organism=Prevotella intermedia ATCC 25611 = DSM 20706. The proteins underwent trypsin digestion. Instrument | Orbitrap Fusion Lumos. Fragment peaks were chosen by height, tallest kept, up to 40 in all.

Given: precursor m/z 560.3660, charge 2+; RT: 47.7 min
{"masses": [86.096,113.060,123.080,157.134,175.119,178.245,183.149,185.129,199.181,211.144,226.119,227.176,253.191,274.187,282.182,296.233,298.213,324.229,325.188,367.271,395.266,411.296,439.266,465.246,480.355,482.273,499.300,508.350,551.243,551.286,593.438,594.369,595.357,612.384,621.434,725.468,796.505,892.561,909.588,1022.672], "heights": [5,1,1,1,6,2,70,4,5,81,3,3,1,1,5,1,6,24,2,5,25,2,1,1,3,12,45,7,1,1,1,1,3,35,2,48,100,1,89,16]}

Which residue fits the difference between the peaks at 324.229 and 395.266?
The spacing comes out at 71.037. That corresponds to alanine (A), residue mass 71.037.

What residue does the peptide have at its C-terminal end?
R (arginine).

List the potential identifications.
PLIAILPQVR
Assignment confidence: 99%
Other contenders: none close

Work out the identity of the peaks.
86.096 -> imm. L/I; 157.134 -> IA-CO internal; 175.119 -> y1; 183.149 -> a2; 185.129 -> IA internal; 199.181 -> LI-CO internal; 211.144 -> b2; 226.119 -> PQ internal; 227.176 -> LI internal; 274.187 -> y2; 296.233 -> a3; 298.213 -> LIA internal; 324.229 -> b3; 325.188 -> PQV internal; 367.271 -> a4; 395.266 -> b4; 411.296 -> LIAI internal; 480.355 -> a5; 482.273 -> y4-NH3; 499.300 -> y4; 508.350 -> b5; 593.438 -> a6; 595.357 -> y5-NH3; 612.384 -> y5; 621.434 -> b6; 725.468 -> y6; 796.505 -> y7; 892.561 -> y8-NH3; 909.588 -> y8; 1022.672 -> y9

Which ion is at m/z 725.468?
The signal at m/z 725.468 corresponds to y6, namely the last 6 residues (ILPQVR), charge 1+.

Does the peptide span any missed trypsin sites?
The peptide contains none.

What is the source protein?
T9SS C-terminal target domain-containing protein (CLI71_09525, A0A2A6EED5), residues 489 to 498 (not unique: other genes encoding it, 12).